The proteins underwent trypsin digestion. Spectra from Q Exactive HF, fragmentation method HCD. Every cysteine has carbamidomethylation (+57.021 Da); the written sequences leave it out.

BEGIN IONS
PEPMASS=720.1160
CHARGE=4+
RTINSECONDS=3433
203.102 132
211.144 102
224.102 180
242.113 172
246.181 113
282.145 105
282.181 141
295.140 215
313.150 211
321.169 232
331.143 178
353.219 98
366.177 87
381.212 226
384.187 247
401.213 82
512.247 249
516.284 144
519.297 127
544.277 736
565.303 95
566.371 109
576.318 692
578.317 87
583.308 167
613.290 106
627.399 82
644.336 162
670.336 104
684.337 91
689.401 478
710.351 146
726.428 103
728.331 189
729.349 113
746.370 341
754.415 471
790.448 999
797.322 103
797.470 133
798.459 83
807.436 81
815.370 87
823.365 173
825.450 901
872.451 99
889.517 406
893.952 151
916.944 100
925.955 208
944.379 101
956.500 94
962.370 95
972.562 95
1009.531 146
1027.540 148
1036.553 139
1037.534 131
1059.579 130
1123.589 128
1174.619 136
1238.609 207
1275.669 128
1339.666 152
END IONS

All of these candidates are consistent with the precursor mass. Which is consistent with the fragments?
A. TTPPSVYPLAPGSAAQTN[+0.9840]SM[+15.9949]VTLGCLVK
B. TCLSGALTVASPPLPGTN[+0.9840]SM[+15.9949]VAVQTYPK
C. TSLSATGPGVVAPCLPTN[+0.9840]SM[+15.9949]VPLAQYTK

Pick A, TTPPSVYPLAPGSAAQTN[+0.9840]SM[+15.9949]VTLGCLVK. Ion types: b and y; matched: 16 for A, 1 for B and 0 for C.

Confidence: confident, 98%
Assigned peaks: 203.102 [b2], 211.144 [int PL], 224.102 [int PGS-H2O], 242.113 [int PGS], 246.181 [y2], 282.145 [b3-H2O], 282.181 [int PLA], 313.150 [int APGS], 331.143 [int LGC], 381.212 [int PPSV], 384.187 [int PGSAA], 512.247 [int PGSAAQ], 519.297 [y4], 544.277 [int PPSVY], 565.303 [b6-H2O], 576.318 [y5], 583.308 [b6], 670.336 [y12²⁺], 689.401 [y6], 746.370 [b7], 790.448 [y7], 889.517 [y8], 893.952 [y18-CH4SO²⁺], 916.944 [y18-H2O²⁺], 925.955 [y18²⁺], 956.500 [b9], 1009.531 [b10-H2O], 1027.540 [b10], 1036.553 [y9], 1059.579 [y10-CH4SO], 1123.589 [y10], 1174.619 [y11-CH4SO], 1238.609 [y11]